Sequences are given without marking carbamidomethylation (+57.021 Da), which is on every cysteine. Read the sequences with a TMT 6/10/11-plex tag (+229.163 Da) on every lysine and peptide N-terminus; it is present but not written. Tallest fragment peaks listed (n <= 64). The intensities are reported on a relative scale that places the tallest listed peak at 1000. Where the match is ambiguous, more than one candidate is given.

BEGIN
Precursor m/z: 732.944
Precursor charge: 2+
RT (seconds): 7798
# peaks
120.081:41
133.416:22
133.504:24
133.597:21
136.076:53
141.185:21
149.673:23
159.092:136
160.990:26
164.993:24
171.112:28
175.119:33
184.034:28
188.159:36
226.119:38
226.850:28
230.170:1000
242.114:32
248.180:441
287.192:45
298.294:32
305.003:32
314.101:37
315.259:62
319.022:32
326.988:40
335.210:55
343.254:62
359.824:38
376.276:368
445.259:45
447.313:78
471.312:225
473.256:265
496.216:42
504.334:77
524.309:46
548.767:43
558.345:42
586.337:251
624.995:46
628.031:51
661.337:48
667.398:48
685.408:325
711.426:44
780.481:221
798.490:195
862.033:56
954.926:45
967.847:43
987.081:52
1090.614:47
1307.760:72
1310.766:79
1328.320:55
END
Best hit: GGEIVLYQK
Probability: 99%
PTMs: only the fixed ones | Calculated mass: 1463.8754 Da | Bonds covered: 7 of 8 | Species: Homo sapiens
Assignments:
136.08  imm Y
230.17  tag ion
287.19  b1
376.28  y1
445.26  a3
473.26  b3
504.33  y2
558.35  a4
586.34  b4
667.40  y3
685.41  b5
780.48  y4
798.49  b6

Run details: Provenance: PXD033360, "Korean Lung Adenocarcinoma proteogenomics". The specimen is from Homo sapiens. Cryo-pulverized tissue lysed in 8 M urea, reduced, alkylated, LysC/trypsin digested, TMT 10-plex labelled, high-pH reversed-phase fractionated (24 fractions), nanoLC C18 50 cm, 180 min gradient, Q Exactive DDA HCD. Sample conditions: material: lung tissue; clinical group: never-smoker lung adenocarcinoma without EGFR or ALK alteration; extract: tryptic peptides, high-pH reversed-phase fraction, global proteome; fraction: 3. The digestion used trypsin. Acquired on Q Exactive with HCD.